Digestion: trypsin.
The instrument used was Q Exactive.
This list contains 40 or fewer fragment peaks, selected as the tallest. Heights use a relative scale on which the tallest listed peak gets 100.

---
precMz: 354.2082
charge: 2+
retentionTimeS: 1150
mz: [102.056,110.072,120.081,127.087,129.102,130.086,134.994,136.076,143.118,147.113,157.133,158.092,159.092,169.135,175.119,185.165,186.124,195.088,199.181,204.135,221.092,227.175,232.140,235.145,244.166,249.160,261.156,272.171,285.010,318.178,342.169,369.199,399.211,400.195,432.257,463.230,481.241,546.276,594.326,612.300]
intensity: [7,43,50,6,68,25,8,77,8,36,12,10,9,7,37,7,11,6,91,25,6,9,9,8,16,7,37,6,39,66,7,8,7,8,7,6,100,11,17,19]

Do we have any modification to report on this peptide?
The answer is no.

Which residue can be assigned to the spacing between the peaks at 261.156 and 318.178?
The separation is 57.022, consistent with glycine (G) at residue mass 57.021.

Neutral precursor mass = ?
The neutral mass is 706.402 Da, from (m/z − 1.00728) × 2.

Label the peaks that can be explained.
y1 +K (147.113); y2 +G (204.135); y3 +G (261.156); y4 +G (318.178); y5 +Y (481.241); y6 +I (594.326); b2 +LI (227.175); y1-18 (129.102); y1-17 (130.086); y2-18 (186.124); a2 (199.181); YG internal (221.092); imm Y (136.076)

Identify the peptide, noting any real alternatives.
LIYGGGK (prob. 99%)

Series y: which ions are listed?
y1, y2, y3, y4, y5 and y6.

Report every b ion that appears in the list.
b2.